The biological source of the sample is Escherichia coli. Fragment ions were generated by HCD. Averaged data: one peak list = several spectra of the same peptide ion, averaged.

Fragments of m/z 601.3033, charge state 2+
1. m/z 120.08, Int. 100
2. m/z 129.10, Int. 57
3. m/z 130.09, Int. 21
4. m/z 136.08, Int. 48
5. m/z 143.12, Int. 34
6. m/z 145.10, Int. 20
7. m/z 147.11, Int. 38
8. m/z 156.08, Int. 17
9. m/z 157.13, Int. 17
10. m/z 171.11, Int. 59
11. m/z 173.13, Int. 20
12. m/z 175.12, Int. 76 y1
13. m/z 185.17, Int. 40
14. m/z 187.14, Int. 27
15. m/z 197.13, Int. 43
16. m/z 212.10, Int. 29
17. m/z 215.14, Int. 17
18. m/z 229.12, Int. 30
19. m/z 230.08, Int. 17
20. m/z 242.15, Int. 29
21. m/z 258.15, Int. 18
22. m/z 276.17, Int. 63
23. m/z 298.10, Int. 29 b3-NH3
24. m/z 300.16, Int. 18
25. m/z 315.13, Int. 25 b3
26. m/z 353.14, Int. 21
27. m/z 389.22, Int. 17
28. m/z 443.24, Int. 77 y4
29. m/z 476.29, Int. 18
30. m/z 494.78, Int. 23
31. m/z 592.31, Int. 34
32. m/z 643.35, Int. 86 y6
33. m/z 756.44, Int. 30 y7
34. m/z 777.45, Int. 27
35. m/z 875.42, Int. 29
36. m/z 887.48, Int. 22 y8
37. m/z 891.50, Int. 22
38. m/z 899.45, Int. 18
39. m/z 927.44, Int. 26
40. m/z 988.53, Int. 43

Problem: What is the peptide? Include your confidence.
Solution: QGEMISLPGNR
Match confidence: 0.99
Could also be: none close

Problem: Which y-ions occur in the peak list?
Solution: y1, y4, y6, y7 and y8.